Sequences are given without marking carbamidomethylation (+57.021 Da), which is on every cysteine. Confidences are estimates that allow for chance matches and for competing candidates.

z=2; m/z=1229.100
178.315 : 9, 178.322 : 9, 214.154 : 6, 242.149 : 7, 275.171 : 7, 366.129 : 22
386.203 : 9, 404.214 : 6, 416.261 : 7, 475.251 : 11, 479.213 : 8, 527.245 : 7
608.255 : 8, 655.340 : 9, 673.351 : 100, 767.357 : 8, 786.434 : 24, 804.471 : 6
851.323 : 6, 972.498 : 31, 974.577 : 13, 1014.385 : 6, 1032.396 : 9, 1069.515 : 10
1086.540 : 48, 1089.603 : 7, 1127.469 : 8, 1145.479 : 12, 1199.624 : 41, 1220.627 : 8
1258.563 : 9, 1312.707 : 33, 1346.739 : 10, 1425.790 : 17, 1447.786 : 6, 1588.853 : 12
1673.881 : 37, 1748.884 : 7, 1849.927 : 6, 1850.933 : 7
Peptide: SDYLETCYLLLNGELPTAEQK (high, 99%)
Modified residues: only the fixed ones | Calculated mass: 2456.1781 Da
Ions assigned:
275.17,y2+
366.13,b3+
386.20,y3-H2O+
404.21,y3+
475.25,y4+
479.21,b4+
527.25,PTAEQ internal
608.26,b5+
655.34,y6-H2O+
673.35,y6+
786.43,y7+
851.32,b7-H2O+
972.50,y9+
1014.39,b8-H2O+
1032.40,b8+
1069.52,y10-NH3+
1086.54,y10+
1127.47,b9-H2O+
1145.48,b9+
1199.62,y11+
1258.56,b10+
1312.71,y12+
1425.79,y13+
1588.85,y14+
1748.88,y15+
1849.93,y16+
1850.93,y16+ M+1

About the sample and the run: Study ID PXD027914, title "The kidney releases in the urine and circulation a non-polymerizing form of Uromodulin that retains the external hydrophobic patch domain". The sample: organism: Homo sapiens; method: Orbitrap Fusion Lumos, trypsin digest, EThcD. For digestion, trypsin was used. Precursor fragmentation: HCD.